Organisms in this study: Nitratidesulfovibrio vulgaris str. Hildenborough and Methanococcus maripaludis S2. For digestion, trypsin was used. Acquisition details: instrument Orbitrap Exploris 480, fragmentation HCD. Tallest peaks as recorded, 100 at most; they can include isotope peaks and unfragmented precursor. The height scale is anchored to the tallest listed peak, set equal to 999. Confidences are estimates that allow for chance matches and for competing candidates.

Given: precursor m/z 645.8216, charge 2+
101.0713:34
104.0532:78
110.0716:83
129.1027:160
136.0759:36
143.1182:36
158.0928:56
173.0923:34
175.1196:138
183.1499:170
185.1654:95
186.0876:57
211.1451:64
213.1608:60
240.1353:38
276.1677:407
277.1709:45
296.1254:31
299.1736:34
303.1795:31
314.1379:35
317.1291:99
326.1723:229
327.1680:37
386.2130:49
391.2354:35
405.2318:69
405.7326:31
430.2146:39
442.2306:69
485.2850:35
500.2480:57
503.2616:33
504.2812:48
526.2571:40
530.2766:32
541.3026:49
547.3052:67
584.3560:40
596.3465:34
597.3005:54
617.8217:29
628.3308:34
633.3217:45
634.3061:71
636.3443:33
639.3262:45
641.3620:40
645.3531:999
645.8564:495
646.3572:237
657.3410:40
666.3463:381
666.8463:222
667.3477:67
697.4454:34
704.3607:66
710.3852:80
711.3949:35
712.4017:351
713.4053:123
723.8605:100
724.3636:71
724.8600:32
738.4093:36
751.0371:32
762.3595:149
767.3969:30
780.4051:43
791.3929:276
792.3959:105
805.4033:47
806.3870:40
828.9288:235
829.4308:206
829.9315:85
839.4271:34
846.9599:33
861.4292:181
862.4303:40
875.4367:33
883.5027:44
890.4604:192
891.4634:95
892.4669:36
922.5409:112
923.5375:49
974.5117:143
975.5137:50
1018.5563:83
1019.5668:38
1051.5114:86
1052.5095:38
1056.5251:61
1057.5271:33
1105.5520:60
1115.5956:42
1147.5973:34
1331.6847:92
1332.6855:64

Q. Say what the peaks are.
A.
101.0713,Q immonium
104.0532,M immonium
158.0928,a2
175.1196,y1
186.0876,b2
303.1795,y2
317.1291,b3
430.2146,b4
503.2616,y4
634.3061,y5
639.3262,b6-H2O
657.3410,b6
762.3595,y6
861.4292,y7
862.4303,y7 13C
974.5117,y8
975.5137,y8 13C
1105.5520,y9

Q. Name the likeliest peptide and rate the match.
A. {"NAMLVQMAEQR": "99%"}
Probable second peptide in the scan: VLNKADAPLPLDPSEKVSAEIDTR, charge 4, m/z 645.35; its peaks: b2 213.1608, y2 276.1677, y4 504.2812, y5 633.3217, b6 641.3620, y6 704.3607, b7 712.4017, y7 791.3929, y8 890.4604, b9 922.5409, y9 1018.5563, y10 1147.5973, y12 1331.6847